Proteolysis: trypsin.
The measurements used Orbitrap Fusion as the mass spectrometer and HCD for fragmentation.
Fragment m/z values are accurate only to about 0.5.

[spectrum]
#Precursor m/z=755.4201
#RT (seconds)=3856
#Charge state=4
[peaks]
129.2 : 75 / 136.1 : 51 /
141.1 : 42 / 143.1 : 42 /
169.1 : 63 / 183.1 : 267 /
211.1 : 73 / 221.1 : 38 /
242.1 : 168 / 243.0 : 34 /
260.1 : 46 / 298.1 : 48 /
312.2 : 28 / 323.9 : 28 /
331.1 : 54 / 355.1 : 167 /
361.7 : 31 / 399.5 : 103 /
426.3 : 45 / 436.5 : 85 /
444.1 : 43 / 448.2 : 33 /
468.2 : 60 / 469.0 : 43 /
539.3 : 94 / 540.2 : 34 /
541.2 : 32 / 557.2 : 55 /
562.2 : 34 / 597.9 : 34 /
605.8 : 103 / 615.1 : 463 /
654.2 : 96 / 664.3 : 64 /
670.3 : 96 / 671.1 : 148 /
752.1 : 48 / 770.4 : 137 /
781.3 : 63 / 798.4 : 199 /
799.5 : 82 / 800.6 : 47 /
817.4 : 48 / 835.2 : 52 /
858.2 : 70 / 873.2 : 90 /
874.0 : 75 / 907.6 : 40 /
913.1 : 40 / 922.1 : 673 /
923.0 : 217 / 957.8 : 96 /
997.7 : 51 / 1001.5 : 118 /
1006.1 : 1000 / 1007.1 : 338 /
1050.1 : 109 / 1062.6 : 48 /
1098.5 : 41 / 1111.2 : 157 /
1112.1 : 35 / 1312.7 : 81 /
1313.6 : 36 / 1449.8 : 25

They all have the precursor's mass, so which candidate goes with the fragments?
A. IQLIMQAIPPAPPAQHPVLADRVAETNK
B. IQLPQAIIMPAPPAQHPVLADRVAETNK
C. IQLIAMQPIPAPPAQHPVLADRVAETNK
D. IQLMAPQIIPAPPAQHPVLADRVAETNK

Candidate C. Per candidate, the matched b and y ions number 16 for A, 14 for B, 19 for C and 16 for D.

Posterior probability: 0.99
Peak annotations: 242.1 -> b2, 331.1 -> y6++, 355.1 -> b3, 468.2 -> b4, 539.3 -> b5, 540.2 -> b5 M+1, 562.2 -> y5, 615.1 -> y17+++, 670.3 -> b6, 671.1 -> y19+++, 770.4 -> a7, 798.4 -> b7, 799.5 -> b7 M+1, 817.4 -> y7, 873.2 -> y16++, 913.1 -> y17-H2O++, 922.1 -> y17++, 957.8 -> y18++, 1006.1 -> y19++, 1062.6 -> y20++, 1098.5 -> y10-H2O, 1111.2 -> y21++, 1312.7 -> y12, 1313.6 -> y12 M+1, 1449.8 -> y13